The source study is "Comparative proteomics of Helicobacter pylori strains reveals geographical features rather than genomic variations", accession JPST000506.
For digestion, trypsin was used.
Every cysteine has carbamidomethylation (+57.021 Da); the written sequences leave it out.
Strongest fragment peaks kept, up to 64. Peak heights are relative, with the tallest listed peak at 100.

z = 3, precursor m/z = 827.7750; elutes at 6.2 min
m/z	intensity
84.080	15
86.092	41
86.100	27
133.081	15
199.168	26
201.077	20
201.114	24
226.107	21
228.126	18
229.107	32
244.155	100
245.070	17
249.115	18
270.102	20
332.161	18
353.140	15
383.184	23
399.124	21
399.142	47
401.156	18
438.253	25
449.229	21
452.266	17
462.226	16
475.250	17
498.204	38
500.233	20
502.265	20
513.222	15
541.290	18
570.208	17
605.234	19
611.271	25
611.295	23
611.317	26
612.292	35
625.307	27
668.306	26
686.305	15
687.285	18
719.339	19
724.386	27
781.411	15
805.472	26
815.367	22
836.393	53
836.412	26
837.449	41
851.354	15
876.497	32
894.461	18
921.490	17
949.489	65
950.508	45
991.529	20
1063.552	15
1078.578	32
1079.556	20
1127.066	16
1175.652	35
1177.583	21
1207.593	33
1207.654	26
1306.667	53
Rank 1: LLPGN(deam)EVIGPAIVESDATTFVIPK (fair)
Observed mass: 2480.303 Da
Peak assignments: 805.47: y7, 876.50: y8, 1078.58: y10, 1207.59: y11, 1306.67: y12, 1079.56: y21++, 625.31: b6, 724.39: b7, 837.45: b8, 991.53: b10, 1175.65: b12, 84.08: immonium K-NH3